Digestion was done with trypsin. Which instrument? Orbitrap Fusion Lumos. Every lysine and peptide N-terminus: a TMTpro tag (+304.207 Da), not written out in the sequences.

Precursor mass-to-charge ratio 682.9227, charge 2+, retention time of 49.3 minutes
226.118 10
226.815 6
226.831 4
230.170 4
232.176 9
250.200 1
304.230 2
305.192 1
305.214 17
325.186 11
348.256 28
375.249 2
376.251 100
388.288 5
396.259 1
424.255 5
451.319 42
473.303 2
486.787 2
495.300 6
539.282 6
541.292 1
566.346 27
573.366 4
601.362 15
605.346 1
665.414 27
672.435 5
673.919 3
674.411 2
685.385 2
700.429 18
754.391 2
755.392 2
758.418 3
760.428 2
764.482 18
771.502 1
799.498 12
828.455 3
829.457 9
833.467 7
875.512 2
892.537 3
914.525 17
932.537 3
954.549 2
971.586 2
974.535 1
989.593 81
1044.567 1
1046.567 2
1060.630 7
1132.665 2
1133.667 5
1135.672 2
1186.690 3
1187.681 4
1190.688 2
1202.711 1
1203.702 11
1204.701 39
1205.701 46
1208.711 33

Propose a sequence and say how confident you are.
{"APQVVDK": "confident"}

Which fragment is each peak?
[(376.25, "b1+"), (989.59, "y6+"), (451.32, "y1+"), (348.26, "a1+"), (665.41, "y3+"), (566.35, "y2+"), (700.43, "b4+"), (764.48, "y4+"), (305.21, "tag ion"), (914.53, "b6+"), (601.36, "b3+"), (799.50, "b5+"), (325.19, "internal PQV"), (226.12, "internal PQ"), (539.28, "internal PQVVD"), (495.30, "y6++"), (672.44, "a4+"), (424.26, "internal PQVV"), (573.37, "a3+"), (673.92, "precursor-H2O++"), (892.54, "y5+"), (971.59, "y6-H2O+"), (875.51, "y5-NH3+"), (486.79, "y6-NH3++"), (674.41, "precursor-NH3++"), (473.30, "b2+"), (771.50, "a5+")]